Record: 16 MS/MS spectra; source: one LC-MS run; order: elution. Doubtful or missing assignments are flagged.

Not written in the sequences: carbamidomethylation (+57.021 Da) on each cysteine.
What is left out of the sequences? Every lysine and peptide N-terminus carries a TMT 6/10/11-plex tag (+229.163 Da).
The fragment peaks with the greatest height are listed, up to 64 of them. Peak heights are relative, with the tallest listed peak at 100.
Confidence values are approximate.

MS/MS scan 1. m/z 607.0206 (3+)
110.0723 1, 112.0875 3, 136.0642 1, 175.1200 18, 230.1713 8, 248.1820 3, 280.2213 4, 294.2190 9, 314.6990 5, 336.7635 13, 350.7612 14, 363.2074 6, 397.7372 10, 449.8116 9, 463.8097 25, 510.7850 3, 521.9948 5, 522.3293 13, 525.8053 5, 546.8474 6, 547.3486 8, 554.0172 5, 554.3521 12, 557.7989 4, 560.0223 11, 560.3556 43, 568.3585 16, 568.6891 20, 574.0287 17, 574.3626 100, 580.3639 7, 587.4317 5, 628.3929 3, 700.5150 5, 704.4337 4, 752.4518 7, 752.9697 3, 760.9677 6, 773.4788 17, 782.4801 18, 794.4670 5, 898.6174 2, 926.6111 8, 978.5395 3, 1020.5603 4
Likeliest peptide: KIPEPS(+79.97)PVTRR isolated at M+1
Posterior probability: 65%
Not ruled out: anything else (prob. 35%)
Ion assignments:
- 112.0875: immonium R-NH3
- 175.1200: y1
- 230.1713: cleaved tag
- 294.2190: b1++
- 314.6990: y5++
- 350.7612: b2++
- 397.7372: y7-H3PO4++
- 463.8097: b4++
- 510.7850: y9-H3PO4++
- 546.8474: b6-H3PO4++
- 547.3486: b6-H3PO4++ isotope
- 574.0287: parent-H3PO4+++
- 574.3626: parent-H3PO4+++ isotope
- 587.4317: b1
- 628.3929: y5
- 700.5150: b2
- 773.4788: b10-H3PO4++
- 794.4670: y7-H3PO4
- 898.6174: a4
- 926.6111: b4
- 1020.5603: y9-H3PO4

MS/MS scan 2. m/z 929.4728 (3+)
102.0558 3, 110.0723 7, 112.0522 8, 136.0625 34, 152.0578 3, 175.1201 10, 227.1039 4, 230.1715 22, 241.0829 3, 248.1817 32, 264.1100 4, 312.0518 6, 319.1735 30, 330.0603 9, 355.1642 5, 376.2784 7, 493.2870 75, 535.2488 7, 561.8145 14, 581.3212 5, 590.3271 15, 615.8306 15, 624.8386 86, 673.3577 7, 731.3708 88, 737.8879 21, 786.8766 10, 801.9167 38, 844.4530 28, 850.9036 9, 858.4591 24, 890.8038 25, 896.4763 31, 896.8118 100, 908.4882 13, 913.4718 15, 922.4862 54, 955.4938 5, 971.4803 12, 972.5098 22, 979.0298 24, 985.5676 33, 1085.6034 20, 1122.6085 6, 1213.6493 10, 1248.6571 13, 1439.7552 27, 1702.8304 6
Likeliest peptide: ARVVNTDHGS(+79.97)PEQLQIPVTDSGR isolated at M+1
Posterior probability: 99%
Monoisotopic mass: 2784.3759 Da
Explained intensity: 83%
Ion assignments:
- 102.0558: immonium E
- 110.0723: immonium H
- 175.1201: y1
- 227.1039: int(PE)
- 230.1715: cleaved tag
- 319.1735: y3
- 355.1642: int(PEQ)
- 493.2870: b7++
- 535.2488: y5
- 561.8145: b8++
- 581.3212: b9-H2O++
- 590.3271: b9++
- 624.8386: b10-H3PO4++
- 673.3577: b11-H3PO4++
- 731.3708: y7
- 737.8879: b12-H3PO4++
- 786.8766: b12++
- 801.9167: b13-H3PO4++
- 844.4530: y8
- 850.9036: b13++
- 858.4591: b14-H3PO4++
- 896.4763: parent-H3PO4+++
- 896.8118: parent-H3PO4+++ isotope
- 922.4862: b15-H3PO4++
- 955.4938: y9-NH3
- 971.4803: b15++
- 972.5098: y9
- 979.0298: b16-H3PO4++
- 985.5676: b7
- 1085.6034: y10
- 1122.6085: b8
- 1213.6493: y11
- 1248.6571: b10-H3PO4
- 1439.7552: y13
- 1702.8304: y16-H3PO4

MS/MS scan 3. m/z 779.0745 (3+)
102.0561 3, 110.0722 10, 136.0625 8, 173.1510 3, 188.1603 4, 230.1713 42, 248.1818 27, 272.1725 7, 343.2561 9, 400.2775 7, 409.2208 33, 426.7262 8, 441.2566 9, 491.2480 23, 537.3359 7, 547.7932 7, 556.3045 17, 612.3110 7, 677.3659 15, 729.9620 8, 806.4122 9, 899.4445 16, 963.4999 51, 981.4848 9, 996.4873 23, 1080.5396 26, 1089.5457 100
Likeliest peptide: LGHGEEELETEKDFSR isolated at M+1
Posterior probability: 99%
Monoisotopic mass: 2333.1905 Da
Explained intensity: 68%
Ion assignments:
- 102.0561: immonium E
- 110.0722: immonium H
- 230.1713: cleaved tag
- 343.2561: b1
- 400.2775: b2
- 409.2208: y3
- 426.7262: b6++
- 441.2566: y5++
- 491.2480: b7++
- 537.3359: b3
- 547.7932: b8++
- 556.3045: y7++
- 612.3110: b9++
- 677.3659: y9++
- 806.4122: y11++
- 899.4445: y13++
- 963.4999: b13++
- 981.4848: b7
- 996.4873: y15++
- 1080.5396: b15++

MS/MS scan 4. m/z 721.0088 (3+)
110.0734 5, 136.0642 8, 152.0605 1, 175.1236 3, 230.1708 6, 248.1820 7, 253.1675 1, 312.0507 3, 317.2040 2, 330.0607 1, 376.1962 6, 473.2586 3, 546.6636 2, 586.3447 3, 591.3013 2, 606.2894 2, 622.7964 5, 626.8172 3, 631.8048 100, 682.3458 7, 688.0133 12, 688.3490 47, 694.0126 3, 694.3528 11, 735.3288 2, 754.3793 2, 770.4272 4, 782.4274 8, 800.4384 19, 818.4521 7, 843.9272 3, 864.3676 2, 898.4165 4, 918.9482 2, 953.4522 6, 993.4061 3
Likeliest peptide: SS(+79.97)SLVDIREEETEGGSR isolated at M+1
Posterior probability: 50%
Not ruled out: SSS(+79.97)LVDIREEETEGGSR isolated at M+1 (prob. 45%)
The fragments leave the site open.
Ion assignments for the first candidate:
- 230.1708: cleaved tag
- 317.2040: b1
- 376.1962: y4
- 473.2586: b3-H3PO4
- 586.3447: b4-H3PO4
- 606.2894: y6
- 622.7964: y11-H2O++
- 631.8048: y11++
- 688.0133: parent-H3PO4+++
- 688.3490: parent-H3PO4+++ isotope
- 735.3288: y7
- 800.4384: b6-H3PO4
- 843.9272: b13-H3PO4++
- 864.3676: y8
- 898.4165: b6
- 993.4061: y9

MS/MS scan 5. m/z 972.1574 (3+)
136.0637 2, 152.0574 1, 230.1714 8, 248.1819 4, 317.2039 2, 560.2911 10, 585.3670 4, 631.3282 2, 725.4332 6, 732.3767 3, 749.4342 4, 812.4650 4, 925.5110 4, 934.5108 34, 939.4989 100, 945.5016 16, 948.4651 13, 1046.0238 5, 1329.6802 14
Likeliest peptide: SQDATFS(+79.97)PGSEQAEKSPGPIVSR isolated at M+1
Posterior probability: 90%
Monoisotopic mass: 2912.4323 Da
Explained intensity: 42%
Ion assignments:
- 230.1714: cleaved tag
- 317.2039: b1
- 560.2911: b3
- 585.3670: y9++
- 631.3282: b4
- 725.4332: y7
- 732.3767: b5
- 749.4342: y12++
- 812.4650: y8
- 925.5110: y16-H2O++
- 934.5108: y16++
- 948.4651: b7-H3PO4
- 1046.0238: b16-H3PO4++

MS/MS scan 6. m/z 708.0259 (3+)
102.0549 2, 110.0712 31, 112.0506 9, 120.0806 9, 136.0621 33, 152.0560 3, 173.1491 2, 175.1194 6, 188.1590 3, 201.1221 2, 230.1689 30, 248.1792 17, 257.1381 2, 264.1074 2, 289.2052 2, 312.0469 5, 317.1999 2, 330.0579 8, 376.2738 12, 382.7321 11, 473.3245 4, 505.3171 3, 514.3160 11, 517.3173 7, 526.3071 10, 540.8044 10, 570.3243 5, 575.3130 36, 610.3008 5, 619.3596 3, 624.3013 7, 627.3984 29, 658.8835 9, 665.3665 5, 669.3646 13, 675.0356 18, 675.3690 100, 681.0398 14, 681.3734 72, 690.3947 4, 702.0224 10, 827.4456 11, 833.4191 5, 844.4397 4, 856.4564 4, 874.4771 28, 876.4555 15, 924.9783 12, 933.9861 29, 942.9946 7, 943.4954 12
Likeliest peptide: SSLYFPRS(+79.97)PSANEK isolated at M+1
Posterior probability: 95%
Monoisotopic mass: 2120.0709 Da
Explained intensity: 44%
Ion assignments:
- 102.0549: immonium E
- 120.0806: immonium F
- 230.1689: cleaved tag
- 289.2052: a1
- 317.1999: b1
- 376.2738: y1
- 505.3171: y2
- 517.3173: b3
- 540.8044: b7++
- 575.3130: b8-H3PO4++
- 619.3596: y3
- 624.3013: b8++
- 675.0356: parent-H3PO4+++
- 675.3690: parent-H3PO4+++ isotope
- 690.3947: y4
- 702.0224: parent-NH3+++
- 827.4456: b5
- 874.4771: y6
- 943.4954: y7-H3PO4

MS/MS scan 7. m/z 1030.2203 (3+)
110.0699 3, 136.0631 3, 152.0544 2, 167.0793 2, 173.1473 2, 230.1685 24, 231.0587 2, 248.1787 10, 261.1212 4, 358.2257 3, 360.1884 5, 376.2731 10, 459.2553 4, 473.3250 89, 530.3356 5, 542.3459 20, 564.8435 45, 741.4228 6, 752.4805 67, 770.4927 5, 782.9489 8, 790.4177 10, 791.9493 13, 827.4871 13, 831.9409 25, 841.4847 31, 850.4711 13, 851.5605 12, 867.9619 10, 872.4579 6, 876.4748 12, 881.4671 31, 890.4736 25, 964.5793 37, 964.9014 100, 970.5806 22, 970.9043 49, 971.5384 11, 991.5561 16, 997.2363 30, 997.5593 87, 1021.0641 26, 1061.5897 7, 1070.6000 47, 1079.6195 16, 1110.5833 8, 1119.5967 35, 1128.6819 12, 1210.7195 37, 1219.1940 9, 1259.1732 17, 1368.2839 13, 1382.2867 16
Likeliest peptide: QSTKRS(+79.97)PQQTVPYVVPLS(+79.97)PK isolated at M+1
Posterior probability: 98%
Monoisotopic mass: 3086.6539 Da
Explained intensity: 55%
Ion assignments:
- 230.1685: cleaved tag
- 261.1212: int(PY)
- 358.2257: b1
- 360.1884: int(VPY)
- 376.2731: y1
- 459.2553: int(VPYV)
- 473.3250: y2
- 530.3356: b5++
- 542.3459: y3-H3PO4
- 564.8435: b6-H3PO4++
- 741.4228: b9-H3PO4++
- 752.4805: y5-H3PO4
- 790.4177: b9++
- 791.9493: b10-H3PO4++
- 831.9409: b10-H2O++
- 841.4847: b11-H3PO4++
- 881.4671: b11-H2O++
- 890.4736: b11++
- 971.5384: b13-H3PO4++
- 997.2363: parent-H3PO4+++
- 1070.6000: b15-H3PO4++
- 1110.5833: b15-H2O++
- 1119.5967: b15++
- 1128.6819: b6-H3PO4
- 1210.7195: y9-H3PO4
- 1259.1732: b18-H3PO4++

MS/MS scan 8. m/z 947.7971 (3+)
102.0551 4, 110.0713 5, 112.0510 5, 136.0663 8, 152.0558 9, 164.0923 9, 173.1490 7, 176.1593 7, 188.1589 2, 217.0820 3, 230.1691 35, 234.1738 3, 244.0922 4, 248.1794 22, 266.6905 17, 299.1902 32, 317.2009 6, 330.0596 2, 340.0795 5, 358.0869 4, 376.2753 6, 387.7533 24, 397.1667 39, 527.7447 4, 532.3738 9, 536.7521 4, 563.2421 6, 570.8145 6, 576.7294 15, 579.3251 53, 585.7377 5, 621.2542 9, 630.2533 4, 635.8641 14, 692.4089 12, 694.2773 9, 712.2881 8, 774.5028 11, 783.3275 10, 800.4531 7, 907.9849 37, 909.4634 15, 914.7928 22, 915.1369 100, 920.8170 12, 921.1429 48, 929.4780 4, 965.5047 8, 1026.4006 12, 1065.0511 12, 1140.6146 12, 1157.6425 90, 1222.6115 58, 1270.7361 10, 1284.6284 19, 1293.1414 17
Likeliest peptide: S(+79.97)PSMAQDSGASELLPNGDLEKR isolated at M+1
Posterior probability: 99%
Monoisotopic mass: 2839.3829 Da
Explained intensity: 54%
Ion assignments:
- 102.0551: immonium E
- 217.0820: int(SE)
- 230.1691: cleaved tag
- 244.0922: int(QD)
- 266.6905: y2++
- 387.7533: y4++
- 397.1667: b1
- 532.3738: y2
- 563.2421: b3-H2O
- 570.8145: y8-NH3++
- 579.3251: y8++
- 630.2533: int(PSMAQD)
- 635.8641: y9++
- 692.4089: y10++
- 694.2773: b4-H2O
- 712.2881: b4
- 774.5028: y4
- 783.3275: b5
- 907.9849: y15++
- 965.5047: y16++
- 1065.0511: y18++
- 1140.6146: y8-NH3
- 1157.6425: y8
- 1222.6115: y21++
- 1270.7361: y9

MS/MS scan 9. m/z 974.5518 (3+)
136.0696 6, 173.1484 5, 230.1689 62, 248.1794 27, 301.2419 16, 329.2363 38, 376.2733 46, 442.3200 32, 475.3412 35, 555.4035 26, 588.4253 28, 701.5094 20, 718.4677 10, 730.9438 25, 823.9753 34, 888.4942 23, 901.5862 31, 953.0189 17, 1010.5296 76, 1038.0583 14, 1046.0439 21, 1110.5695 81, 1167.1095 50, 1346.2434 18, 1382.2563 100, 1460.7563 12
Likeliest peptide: VIIYQEKQGEEEDAEIIVK isolated at M+1
Posterior probability: 99%
Monoisotopic mass: 2919.6413 Da
Explained intensity: 82%
Ion assignments:
- 230.1689: cleaved tag
- 301.2419: a1
- 329.2363: b1
- 376.2733: y1
- 442.3200: b2
- 475.3412: y2
- 555.4035: b3
- 588.4253: y3
- 701.5094: y4
- 718.4677: b4
- 730.9438: b8++
- 823.9753: b10++
- 888.4942: b11++
- 901.5862: y6
- 953.0189: b12++
- 1010.5296: b13++
- 1038.0583: y14++
- 1046.0439: b14++
- 1110.5695: b15++
- 1167.1095: b16++
- 1460.7563: y11

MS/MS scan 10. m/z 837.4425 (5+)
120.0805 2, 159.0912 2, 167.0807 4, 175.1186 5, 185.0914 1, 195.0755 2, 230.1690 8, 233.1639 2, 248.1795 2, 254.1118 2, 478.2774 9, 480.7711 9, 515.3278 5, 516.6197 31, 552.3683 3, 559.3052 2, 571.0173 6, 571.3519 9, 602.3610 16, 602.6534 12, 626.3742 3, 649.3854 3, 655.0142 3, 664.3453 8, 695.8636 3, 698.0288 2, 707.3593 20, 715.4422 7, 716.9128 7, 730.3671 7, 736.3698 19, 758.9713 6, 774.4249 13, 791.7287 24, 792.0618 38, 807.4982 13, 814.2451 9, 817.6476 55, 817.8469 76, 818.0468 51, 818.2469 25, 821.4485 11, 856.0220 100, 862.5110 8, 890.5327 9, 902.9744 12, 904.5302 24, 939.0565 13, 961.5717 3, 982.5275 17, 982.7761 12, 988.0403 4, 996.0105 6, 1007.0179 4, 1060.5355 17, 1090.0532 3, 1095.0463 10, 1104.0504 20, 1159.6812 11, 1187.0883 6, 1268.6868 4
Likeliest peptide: EEKDKDDQEWESPS(+79.97)PPKPTVFISGVIAR isolated at M+2
Posterior probability: 98%
Monoisotopic mass: 4180.1905 Da
Explained intensity: 52%
Ion assignments:
- 120.0805: immonium F
- 159.0912: immonium W
- 167.0807: int(SP-H2O)
- 175.1186: y1
- 185.0914: int(SP)
- 230.1690: cleaved tag
- 478.2774: b6+++
- 480.7711: b4++
- 515.3278: y5
- 516.6197: b7+++
- 552.3683: int(PPK)
- 559.3052: b8+++
- 571.0173: y14+++
- 571.3519: y14+++ isotope
- 602.3610: y6
- 664.3453: b10+++
- 707.3593: b11+++
- 715.4422: y7
- 716.9128: b6++
- 736.3698: b12+++
- 758.9713: y12++
- 774.4249: b7++
- 807.4982: y13++
- 856.0220: y14++
- 862.5110: y8
- 890.5327: y15-H3PO4++
- 902.9744: b9++
- 939.0565: y16-H3PO4++
- 961.5717: y9
- 988.0403: y16++
- 996.0105: b10++
- 1060.5355: b11++
- 1095.0463: b12-H2O++
- 1104.0504: b12++
- 1159.6812: y11
- 1187.0883: b14-H3PO4++
- 1268.6868: y21-H3PO4++

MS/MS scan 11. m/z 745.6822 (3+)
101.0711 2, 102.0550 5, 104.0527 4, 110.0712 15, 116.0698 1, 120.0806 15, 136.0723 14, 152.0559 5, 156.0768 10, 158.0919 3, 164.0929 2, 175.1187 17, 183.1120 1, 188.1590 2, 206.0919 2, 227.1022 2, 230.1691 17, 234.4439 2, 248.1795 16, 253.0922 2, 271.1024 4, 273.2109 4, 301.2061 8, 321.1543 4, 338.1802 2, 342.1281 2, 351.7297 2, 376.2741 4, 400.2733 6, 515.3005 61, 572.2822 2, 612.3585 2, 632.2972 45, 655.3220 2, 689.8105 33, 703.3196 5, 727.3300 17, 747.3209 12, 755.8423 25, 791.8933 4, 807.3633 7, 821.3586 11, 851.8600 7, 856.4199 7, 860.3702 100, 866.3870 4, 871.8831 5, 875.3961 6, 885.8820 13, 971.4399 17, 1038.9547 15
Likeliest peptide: AVDPEDDFQREMSFYR isolated at M+1
Posterior probability: 99%
Monoisotopic mass: 2233.0313 Da
Explained intensity: 68%
Ion assignments:
- 101.0711: immonium Q
- 102.0550: immonium E
- 104.0527: immonium M
- 120.0806: immonium F
- 158.0919: y1-NH3
- 175.1187: y1
- 227.1022: int(PE)
- 230.1691: cleaved tag
- 273.2109: a1
- 301.2061: b1
- 321.1543: y2-NH3
- 338.1802: y2
- 342.1281: int(DPE)
- 400.2733: b2
- 515.3005: b3
- 572.2822: y4
- 612.3585: b4
- 632.2972: y9++
- 689.8105: y10++
- 703.3196: y5
- 747.3209: y11++
- 851.8600: y13-NH3++
- 856.4199: b6
- 860.3702: y13++
- 866.3870: b13-H2O++
- 875.3961: b13++
- 971.4399: b7

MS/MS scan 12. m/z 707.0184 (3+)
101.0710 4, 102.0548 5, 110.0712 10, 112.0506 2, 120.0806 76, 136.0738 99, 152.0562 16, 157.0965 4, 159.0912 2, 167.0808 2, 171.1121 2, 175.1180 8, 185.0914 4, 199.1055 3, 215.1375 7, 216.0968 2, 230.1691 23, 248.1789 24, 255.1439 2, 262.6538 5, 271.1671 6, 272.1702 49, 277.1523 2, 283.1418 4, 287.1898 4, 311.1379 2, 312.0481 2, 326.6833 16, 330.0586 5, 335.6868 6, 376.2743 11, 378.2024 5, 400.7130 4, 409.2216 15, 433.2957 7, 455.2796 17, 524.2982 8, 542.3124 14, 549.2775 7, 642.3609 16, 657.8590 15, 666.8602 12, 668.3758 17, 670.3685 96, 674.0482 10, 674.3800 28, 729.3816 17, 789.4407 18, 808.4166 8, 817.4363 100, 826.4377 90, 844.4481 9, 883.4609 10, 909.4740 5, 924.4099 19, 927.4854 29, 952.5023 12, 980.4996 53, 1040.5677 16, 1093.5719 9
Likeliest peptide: GPASQFYITPSTSLS(+79.97)PR isolated at M+1
Posterior probability: 85%
Not ruled out: GPASQFYITPSTS(+79.97)LSPR isolated at M+1 (prob. 10%)
The fragments leave the site open.
Monoisotopic mass: 2117.0397 Da
Explained intensity: 74%
Ion assignments for the first candidate:
- 101.0710: immonium Q
- 120.0806: immonium F
- 136.0738: immonium Y
- 157.0965: int(PS-CO)
- 167.0808: int(PS-H2O)
- 171.1121: int(TP-CO)
- 175.1180: y1
- 185.0914: int(PS)
- 199.1055: int(TP)
- 215.1375: int(IT)
- 216.0968: int(SQ)
- 230.1691: cleaved tag
- 255.1439: y2-NH3
- 272.1702: y2
- 277.1523: int(YI)
- 287.1898: b1
- 311.1379: y5-H2O++
- 378.2024: int(YIT)
- 455.2796: b3
- 524.2982: b4-H2O
- 542.3124: b4
- 670.3685: b5
- 729.3816: y7-H3PO4
- 789.4407: a6
- 817.4363: b6
- 826.4377: y8-H3PO4
- 924.4099: y8
- 927.4854: y9-H3PO4
- 952.5023: a7
- 980.4996: b7
- 1040.5677: y10-H3PO4
- 1093.5719: b8

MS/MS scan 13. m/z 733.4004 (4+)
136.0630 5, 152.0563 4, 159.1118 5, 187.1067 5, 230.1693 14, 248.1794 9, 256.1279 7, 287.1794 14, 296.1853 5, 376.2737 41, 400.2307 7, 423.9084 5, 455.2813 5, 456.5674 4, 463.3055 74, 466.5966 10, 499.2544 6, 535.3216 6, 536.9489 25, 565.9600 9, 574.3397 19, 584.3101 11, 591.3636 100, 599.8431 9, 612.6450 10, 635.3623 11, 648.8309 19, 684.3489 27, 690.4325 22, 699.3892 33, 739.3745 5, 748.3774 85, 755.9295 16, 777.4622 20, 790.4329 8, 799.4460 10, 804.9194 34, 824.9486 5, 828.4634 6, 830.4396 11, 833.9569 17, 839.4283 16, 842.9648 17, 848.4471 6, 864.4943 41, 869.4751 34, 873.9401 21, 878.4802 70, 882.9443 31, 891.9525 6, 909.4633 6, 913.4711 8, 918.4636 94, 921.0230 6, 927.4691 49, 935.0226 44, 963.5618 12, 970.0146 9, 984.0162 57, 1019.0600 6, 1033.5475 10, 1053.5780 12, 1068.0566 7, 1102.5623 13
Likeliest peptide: GVS(+79.97)QEKEAQISSAIVSSVQSK isolated at M+1
Posterior probability: 99%
Monoisotopic mass: 2928.5778 Da
Explained intensity: 79%
Ion assignments:
- 159.1118: int(VS-CO)
- 187.1067: int(VS)
- 230.1693: cleaved tag
- 287.1794: y3-H2O++
- 296.1853: y3++
- 376.2737: y1
- 455.2813: b3-H3PO4
- 463.3055: y2
- 535.3216: b6-H3PO4++
- 574.3397: y9++
- 584.3101: b6++
- 591.3636: y3
- 599.8431: b7-H3PO4++
- 635.3623: b8-H3PO4++
- 648.8309: b7++
- 684.3489: b8++
- 690.4325: y4
- 699.3892: b9-H3PO4++
- 739.3745: b9-H2O++
- 748.3774: b9++
- 755.9295: b10-H3PO4++
- 777.4622: y5
- 799.4460: b11-H3PO4++
- 804.9194: b10++
- 839.4283: b11-H2O++
- 842.9648: b12-H3PO4++
- 864.4943: y6
- 878.4802: b13-H3PO4++
- 882.9443: b12-H2O++
- 891.9525: b12++
- 918.4636: b13-H2O++
- 927.4691: b13++
- 935.0226: b14-H3PO4++
- 963.5618: y7
- 984.0162: b14++
- 1033.5475: b15++
- 1068.0566: b16-H2O++

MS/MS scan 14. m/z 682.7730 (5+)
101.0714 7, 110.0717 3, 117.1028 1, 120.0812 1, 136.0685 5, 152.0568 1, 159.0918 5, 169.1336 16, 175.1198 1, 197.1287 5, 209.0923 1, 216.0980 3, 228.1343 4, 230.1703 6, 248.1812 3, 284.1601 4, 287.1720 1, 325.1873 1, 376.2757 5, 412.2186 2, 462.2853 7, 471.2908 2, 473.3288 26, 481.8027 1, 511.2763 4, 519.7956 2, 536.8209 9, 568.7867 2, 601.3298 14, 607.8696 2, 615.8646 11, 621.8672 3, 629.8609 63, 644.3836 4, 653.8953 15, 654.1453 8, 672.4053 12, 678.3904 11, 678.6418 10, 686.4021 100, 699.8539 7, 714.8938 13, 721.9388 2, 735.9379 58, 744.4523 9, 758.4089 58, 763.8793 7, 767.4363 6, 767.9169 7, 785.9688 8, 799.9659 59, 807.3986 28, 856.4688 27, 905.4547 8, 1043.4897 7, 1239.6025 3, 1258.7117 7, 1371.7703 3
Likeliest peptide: LIRPEYAWIVQPVSGAVYDRPGAS(+79.97)PK isolated at M+2
Posterior probability: 99%
Monoisotopic mass: 3406.8208 Da
Explained intensity: 80%
Ion assignments:
- 101.0714: immonium Q
- 159.0918: immonium W
- 169.1336: int(PV-CO)
- 197.1287: int(PV)
- 216.0980: int(SGA)
- 228.1343: int(VQ)
- 230.1703: cleaved tag
- 284.1601: int(PVS)
- 325.1873: int(VQP)
- 376.2757: y1
- 412.2186: int(QPVS)
- 462.2853: y7-H3PO4++
- 473.3288: y2
- 511.2763: y7++
- 519.7956: y8-H3PO4++
- 536.8209: b7++
- 568.7867: y8++
- 601.3298: y9-H3PO4++
- 629.8609: b8++
- 686.4021: b9++
- 699.8539: y10++
- 714.8938: y12-H3PO4++
- 735.9379: b10++
- 758.4089: y13-H3PO4++
- 763.8793: y12++
- 799.9659: b11++
- 807.3986: y13++
- 856.4688: y15-H3PO4++
- 905.4547: y15++
- 1258.7117: b8
- 1371.7703: y11-H3PO4

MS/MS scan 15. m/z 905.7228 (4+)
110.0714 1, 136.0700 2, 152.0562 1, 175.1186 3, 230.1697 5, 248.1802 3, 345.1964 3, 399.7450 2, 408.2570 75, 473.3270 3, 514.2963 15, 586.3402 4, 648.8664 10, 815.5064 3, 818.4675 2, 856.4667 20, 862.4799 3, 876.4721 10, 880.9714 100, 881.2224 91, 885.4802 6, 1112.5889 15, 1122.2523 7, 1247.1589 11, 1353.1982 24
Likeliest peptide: DLQYITVSKEELSSGDSLS(+79.97)PDPWKR isolated at M+2
Posterior probability: 75%
Not ruled out: DLQYITVSKEELSSGDS(+79.97)LSPDPWKR isolated at M+2 (prob. 15%)
The fragments leave the site open.
Ion assignments for the first candidate:
- 175.1186: y1
- 230.1697: cleaved tag
- 345.1964: b1
- 399.7450: y4-NH3++
- 408.2570: y4++
- 514.2963: y6++
- 586.3402: b3
- 648.8664: y9-H3PO4++
- 815.5064: y4
- 818.4675: b10++
- 862.4799: b5
- 1112.5889: b16++
- 1247.1589: b19-H3PO4++
- 1353.1982: b21-H3PO4++

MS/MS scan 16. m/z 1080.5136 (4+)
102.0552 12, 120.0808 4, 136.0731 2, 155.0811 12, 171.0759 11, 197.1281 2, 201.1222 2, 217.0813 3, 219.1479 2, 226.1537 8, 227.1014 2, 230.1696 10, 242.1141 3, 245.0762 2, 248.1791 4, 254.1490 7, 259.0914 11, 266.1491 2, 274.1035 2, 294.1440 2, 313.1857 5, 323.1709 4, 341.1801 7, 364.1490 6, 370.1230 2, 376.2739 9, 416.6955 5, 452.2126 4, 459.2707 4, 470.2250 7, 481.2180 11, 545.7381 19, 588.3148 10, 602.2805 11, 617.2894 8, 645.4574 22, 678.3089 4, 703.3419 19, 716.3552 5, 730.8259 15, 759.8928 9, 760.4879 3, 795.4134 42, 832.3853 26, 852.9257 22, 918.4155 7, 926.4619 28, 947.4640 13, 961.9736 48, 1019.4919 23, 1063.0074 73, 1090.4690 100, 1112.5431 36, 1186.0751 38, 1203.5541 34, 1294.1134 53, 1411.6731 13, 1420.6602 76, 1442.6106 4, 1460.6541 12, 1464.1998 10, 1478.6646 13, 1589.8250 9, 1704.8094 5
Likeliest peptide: TQEDEEEISTSPGVSEFVSDAFDACNLNQEDLRK isolated at M+1
Posterior probability: 99%
Monoisotopic mass: 4317.0273 Da
Explained intensity: 78%
Ion assignments:
- 102.0552: immonium E
- 120.0808: immonium F
- 155.0811: int(PG)
- 201.1222: int(IS)
- 217.0813: int(SE)
- 230.1696: cleaved tag
- 242.1141: int(SPG)
- 245.0762: int(ED)
- 254.1490: int(PGV)
- 259.0914: int(EE)
- 274.1035: int(SDA)
- 341.1801: int(SPGV)
- 364.1490: int(SEF)
- 376.2739: y1
- 459.2707: b2
- 470.2250: int(PGVSE)
- 588.3148: b3
- 617.2894: int(PGVSEF)
- 645.4574: y3
- 703.3419: b4
- 759.8928: y10++
- 760.4879: y4
- 795.4134: y11++
- 832.3853: b5
- 852.9257: y12++
- 926.4619: y13++
- 947.4640: y23+++
- 961.9736: y14++
- 1019.4919: y15++
- 1063.0074: y16++
- 1090.4690: b7
- 1112.5431: y17++
- 1186.0751: y18++
- 1203.5541: b8
- 1294.1134: y20++
- 1411.6731: y23-H2O++
- 1460.6541: b11-H2O
- 1464.1998: y24++
- 1478.6646: b11
- 1589.8250: y11

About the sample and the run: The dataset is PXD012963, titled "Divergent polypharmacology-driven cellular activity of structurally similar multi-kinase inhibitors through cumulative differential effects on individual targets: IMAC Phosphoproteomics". Sampled organism(s): Homo sapiens. The study compares two structurally related multi-kinase inhibitors, foretinib and cabozantinib, in lung cancer cells to explain their different anticancer activity. This dataset holds IMAC phosphoproteomics of H1155 cells treated with either drug or DMSO in duplicate, with all six samples combined in one TMT 6-plex pool and split into fractions. Conditions of this sample: strain: NCI-H1155; material: cells; health: lung cancer cell line; dose: 1 µM; time: 3 h; extract: IMAC phosphopeptide enrichment; tmt channels: DMSO vehicle, foretinib, cabozantinib (duplicates each). Protein digestion was performed with trypsin. Source instrument: Q Exactive.